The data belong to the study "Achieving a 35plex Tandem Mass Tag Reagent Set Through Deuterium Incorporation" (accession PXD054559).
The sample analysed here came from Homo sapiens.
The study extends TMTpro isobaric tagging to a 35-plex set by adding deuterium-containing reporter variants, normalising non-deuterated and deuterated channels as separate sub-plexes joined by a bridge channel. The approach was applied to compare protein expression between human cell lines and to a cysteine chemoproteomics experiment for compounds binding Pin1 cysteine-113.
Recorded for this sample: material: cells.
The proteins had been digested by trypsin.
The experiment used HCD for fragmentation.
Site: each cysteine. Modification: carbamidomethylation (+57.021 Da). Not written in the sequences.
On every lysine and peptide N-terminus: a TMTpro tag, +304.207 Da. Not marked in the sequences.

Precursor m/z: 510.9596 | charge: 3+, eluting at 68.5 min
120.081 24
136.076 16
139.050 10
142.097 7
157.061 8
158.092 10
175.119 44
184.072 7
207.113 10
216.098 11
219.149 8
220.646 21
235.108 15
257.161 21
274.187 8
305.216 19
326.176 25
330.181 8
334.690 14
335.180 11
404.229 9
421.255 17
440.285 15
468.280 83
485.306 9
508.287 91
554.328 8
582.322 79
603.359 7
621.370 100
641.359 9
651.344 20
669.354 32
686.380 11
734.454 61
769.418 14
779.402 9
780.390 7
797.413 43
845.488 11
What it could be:
1. YNSQLLSFVR (99%)
Precursor mass error: +2.8 ppm
Backbone bonds with an ion: 9 of 9
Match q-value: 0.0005
Neutral mass: 1529.857 Da
Order not shown by the fragments: none
Ion assignments: [(120.081, "imm(F)"), (136.076, "imm(Y)"), (158.092, "y(1)-17"), (175.119, "y(1)"), (207.113, "int(SF-28)"), (216.098, "int(SQ)"), (235.108, "int(SF)"), (257.161, "y(2)-17"), (274.187, "y(2)"), (305.216, "whole tag"), (404.229, "y(3)-17"), (421.255, "y(3)"), (440.285, "a(1)"), (468.280, "b(1)"), (508.287, "y(4)"), (554.328, "a(2)"), (582.322, "b(2)"), (603.359, "y(5)-18"), (621.370, "y(5)"), (641.359, "a(3)"), (651.344, "b(3)-18"), (669.354, "b(3)"), (734.454, "y(6)"), (769.418, "a(4)"), (779.402, "b(4)-18"), (780.390, "b(4)-17"), (797.413, "b(4)"), (845.488, "y(7)-17")]